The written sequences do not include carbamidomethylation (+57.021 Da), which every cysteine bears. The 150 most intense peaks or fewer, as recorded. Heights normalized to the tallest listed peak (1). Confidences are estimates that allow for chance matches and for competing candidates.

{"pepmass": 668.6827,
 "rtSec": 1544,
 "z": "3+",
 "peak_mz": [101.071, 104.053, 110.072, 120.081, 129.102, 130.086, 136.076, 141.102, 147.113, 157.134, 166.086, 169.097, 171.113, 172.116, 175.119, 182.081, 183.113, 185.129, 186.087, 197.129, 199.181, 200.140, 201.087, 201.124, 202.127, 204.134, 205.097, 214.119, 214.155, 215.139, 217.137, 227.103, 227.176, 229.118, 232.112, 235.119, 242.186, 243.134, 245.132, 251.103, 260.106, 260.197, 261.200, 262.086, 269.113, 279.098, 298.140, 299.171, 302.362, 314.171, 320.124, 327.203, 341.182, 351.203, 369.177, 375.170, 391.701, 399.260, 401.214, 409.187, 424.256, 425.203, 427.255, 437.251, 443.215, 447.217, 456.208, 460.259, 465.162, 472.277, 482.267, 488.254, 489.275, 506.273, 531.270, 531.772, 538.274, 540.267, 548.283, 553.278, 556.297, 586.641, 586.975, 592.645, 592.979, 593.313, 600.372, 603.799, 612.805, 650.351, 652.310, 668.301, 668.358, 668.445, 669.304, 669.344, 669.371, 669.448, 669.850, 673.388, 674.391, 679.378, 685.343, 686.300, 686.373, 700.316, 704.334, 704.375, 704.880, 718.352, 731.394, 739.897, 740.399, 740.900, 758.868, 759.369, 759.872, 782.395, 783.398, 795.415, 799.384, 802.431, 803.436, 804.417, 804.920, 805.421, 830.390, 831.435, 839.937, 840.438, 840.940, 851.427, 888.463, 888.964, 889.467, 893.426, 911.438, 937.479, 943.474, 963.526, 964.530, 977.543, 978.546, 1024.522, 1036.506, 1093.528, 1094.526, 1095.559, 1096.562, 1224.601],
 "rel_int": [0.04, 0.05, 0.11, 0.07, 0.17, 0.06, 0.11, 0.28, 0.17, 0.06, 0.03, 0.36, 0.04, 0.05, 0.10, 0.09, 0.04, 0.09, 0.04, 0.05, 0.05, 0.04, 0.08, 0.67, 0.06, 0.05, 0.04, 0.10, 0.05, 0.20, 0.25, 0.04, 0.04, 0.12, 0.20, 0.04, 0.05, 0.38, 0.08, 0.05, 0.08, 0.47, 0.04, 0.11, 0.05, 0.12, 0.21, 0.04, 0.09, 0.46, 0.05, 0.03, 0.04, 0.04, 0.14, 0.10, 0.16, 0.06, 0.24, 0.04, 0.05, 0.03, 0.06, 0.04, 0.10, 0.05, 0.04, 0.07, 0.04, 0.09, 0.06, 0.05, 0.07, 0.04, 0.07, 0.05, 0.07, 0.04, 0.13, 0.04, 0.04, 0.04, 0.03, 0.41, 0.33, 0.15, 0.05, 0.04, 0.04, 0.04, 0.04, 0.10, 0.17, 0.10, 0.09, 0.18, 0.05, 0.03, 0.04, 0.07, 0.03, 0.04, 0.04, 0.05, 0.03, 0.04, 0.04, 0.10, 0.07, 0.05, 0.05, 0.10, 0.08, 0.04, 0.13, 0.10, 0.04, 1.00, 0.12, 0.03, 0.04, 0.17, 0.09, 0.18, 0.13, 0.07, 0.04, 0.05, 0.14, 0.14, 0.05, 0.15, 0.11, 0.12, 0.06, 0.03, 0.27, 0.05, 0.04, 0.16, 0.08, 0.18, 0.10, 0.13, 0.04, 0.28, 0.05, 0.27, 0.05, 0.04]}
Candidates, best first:
  DIPAEASTEIPHE(+14.02)KPDIK [40%]
  DIPAEASTE(+14.02)IPHEKPDIK [40%]
  none of these [20%]
Annotated peaks (first sequence): 110.072 Imm-H, 129.102 y1-H2O, 130.086 y1-NH3, 147.113 y1, 201.124 a2, 202.127 a2 iso1, 229.118 b2, 242.186 y2-H2O, 260.197 y2, 261.200 y2 iso1, 298.140 internal-PAE, 341.182 internal-KPD, 369.177 internal-PAEA, 456.208 internal-PAEAS, 472.277 y4, 489.275 y8^2, 506.273 internal-PHE(+14.02)K, 592.645 y16^3, 592.979 y16^3 iso1, 593.313 y16^3 iso2, 600.372 y5, 704.375 y12^2, 704.880 y12^2 iso1, 718.352 internal-PHE(+14.02)KPD, 739.897 y13^2, 740.399 y13^2 iso1, 740.900 y13^2 iso2, 795.415 y14-H2O^2, 804.417 y14^2, 804.920 y14^2 iso1, 805.421 y14^2 iso2, 839.937 y15^2, 840.438 y15^2 iso1, 840.940 y15^2 iso2, 888.463 y16^2, 888.964 y16^2 iso1, 889.467 y16^2 iso2, 977.543 y8, 978.546 y8 iso1

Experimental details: Sample organism: Legionella pneumophila. Proteolysis was carried out with trypsin. How were the spectra acquired? On Q Exactive, using HCD.